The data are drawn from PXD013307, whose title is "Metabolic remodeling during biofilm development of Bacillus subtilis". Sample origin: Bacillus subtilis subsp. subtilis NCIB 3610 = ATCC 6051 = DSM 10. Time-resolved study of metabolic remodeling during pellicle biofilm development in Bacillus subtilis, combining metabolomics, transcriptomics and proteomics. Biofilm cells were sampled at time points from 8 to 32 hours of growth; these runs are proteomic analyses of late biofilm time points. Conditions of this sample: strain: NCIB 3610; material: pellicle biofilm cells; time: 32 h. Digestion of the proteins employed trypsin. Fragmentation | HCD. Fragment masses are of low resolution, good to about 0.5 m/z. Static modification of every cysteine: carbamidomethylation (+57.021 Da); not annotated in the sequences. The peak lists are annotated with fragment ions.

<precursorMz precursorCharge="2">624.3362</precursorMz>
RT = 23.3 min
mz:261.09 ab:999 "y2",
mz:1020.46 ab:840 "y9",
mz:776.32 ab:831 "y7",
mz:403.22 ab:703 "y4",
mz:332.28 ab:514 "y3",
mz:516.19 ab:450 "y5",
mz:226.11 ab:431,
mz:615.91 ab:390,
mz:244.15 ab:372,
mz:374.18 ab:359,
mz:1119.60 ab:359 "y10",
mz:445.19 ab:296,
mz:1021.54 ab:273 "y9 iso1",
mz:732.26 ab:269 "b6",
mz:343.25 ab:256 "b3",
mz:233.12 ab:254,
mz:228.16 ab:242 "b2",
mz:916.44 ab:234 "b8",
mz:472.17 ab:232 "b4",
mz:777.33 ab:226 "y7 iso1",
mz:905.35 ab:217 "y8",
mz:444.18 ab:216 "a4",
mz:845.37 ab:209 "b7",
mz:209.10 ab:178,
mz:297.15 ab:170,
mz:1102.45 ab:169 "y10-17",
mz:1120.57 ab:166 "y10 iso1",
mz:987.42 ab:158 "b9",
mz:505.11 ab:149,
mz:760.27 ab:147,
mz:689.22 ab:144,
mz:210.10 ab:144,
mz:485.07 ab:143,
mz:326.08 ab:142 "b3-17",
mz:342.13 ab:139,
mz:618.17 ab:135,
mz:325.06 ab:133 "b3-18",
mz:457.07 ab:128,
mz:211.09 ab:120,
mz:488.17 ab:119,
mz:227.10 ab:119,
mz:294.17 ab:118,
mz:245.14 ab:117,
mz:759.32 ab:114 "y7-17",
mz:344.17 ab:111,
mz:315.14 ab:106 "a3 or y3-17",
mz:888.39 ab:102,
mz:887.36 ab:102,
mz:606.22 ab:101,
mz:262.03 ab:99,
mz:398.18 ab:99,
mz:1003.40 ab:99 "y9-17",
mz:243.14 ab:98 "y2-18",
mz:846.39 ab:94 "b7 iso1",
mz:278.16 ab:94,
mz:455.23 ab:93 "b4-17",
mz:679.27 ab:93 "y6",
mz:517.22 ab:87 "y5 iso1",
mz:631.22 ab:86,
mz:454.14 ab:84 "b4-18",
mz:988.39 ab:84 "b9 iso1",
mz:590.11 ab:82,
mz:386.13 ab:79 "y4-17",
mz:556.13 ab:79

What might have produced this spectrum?
KVDEPYLAANK
ID confidence: 0.99

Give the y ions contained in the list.
y2, y3, y4, y5, y6, y7, y8, y9 and y10.

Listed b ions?
b2, b3, b4, b6, b7, b8 and b9.

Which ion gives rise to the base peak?
m/z 261.09 = y2; the last 2 residues (NK), charge 1+.

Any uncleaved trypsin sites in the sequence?
It contains 1, located after K1.